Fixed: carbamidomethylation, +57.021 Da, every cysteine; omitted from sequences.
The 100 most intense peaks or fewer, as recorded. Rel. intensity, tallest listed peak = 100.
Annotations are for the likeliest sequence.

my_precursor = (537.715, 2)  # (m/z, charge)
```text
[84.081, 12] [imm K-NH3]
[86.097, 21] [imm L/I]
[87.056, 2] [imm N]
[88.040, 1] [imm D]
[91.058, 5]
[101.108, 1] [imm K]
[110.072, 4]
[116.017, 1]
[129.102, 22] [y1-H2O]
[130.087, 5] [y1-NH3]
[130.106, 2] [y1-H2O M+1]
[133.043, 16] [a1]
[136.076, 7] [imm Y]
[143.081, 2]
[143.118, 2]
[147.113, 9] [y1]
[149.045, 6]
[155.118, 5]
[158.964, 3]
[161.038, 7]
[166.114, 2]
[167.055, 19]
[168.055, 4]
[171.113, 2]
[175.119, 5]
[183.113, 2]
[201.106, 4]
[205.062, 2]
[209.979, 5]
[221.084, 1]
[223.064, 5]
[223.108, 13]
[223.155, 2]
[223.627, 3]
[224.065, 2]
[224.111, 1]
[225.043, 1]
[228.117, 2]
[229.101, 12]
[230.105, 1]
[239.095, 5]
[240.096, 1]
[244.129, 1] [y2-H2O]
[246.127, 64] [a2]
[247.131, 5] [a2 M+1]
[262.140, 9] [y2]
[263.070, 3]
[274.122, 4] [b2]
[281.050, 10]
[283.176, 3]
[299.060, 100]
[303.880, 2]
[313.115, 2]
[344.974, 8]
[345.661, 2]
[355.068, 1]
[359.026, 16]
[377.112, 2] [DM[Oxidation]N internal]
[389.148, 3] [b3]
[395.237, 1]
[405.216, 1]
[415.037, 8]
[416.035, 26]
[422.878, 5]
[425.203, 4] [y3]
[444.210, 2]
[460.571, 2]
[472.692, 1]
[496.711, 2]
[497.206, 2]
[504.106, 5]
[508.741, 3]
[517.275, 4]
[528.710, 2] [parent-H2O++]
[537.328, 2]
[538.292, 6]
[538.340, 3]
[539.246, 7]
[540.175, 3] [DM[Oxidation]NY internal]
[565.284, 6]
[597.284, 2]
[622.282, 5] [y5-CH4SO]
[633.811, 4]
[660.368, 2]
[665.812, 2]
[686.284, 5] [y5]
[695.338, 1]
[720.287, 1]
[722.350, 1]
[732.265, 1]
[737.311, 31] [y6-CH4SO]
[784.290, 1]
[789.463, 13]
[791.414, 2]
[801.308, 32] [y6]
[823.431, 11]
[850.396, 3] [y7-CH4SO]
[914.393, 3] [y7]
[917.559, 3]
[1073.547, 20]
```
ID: CIDM[Oxidation]NYDK 99%
Formula: C43H67N11O17S2; Calculated mass: 1073.4158 Da; Protein match: Uncharacterized protein (NCAV_0958, A0A2K5AR77); Order not fixed by the main ion series: M4-N5

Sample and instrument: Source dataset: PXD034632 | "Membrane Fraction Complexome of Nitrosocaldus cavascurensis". The material is from Candidatus Nitrosocaldus cavascurensis. The study investigates the subunit composition of the archaeal ammonia monooxygenase (AMO) complex using blue-native PAGE complexome profiling of membrane protein complexes. This dataset covers the thermophilic ammonia-oxidizing archaeon Nitrosocaldus cavascurensis, grown as a bioreactor batch culture; selected gel bands from one membrane preparation were analysed by mass spectrometry. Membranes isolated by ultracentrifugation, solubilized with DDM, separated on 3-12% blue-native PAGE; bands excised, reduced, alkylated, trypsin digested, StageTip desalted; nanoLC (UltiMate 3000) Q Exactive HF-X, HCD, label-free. Sample details: material: cell membrane fraction; medium: freshwater medium with 1 mM ammonium chloride and 1 mM pyruvate; setting: bioreactor batch culture at 68 °C, pH 7.0; extract: n-dodecyl-beta-D-maltoside solubilized membrane proteins, blue-native PAGE gel bands. For digestion, trypsin was used. The software merged each recognised isotope cluster into one peak at charge 1.